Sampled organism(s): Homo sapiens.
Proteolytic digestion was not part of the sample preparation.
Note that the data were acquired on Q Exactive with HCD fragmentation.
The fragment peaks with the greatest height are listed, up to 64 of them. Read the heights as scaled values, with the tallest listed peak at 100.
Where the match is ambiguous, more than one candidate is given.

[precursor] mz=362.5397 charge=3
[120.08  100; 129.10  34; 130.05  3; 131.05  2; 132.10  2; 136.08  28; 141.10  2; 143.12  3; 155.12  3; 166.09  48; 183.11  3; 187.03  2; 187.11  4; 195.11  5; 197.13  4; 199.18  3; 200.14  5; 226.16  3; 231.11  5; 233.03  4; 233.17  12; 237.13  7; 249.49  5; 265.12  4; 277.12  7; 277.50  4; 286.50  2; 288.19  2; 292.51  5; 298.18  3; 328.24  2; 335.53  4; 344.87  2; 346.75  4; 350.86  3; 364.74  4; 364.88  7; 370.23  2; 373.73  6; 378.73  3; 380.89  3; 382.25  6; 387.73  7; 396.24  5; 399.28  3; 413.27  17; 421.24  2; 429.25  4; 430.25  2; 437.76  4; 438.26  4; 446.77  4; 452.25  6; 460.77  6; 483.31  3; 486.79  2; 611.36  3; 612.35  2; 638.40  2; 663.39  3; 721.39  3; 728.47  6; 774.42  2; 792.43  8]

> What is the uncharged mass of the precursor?
Neutral mass: 1084.597 Da; formula: (m/z − 1.00728) × 3.

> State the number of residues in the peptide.
Length: 9 residues.

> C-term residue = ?
F = phenylalanine.

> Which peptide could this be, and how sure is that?
KAKAKTYEF (confidence 99%)

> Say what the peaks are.
y1 +F: 166.09
b2 +KA: 200.14
b3 +K: 328.24
b4 +A: 399.28
b7²⁺ +KTY: 396.24
b8²⁺ +E: 460.77
y2-H2O: 277.12
b2-NH3: 183.11
b4-NH3: 382.25
b7-NH3²⁺: 387.73
b8-NH3²⁺: 452.25
TY-CO internal: 237.13
TY internal: 265.12
immonium F: 120.08
immonium Y: 136.08

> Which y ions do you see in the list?
y1.

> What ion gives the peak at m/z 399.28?
The m/z 399.28 peak is b4, meaning the first 4 residues (KAKA), charge 1+.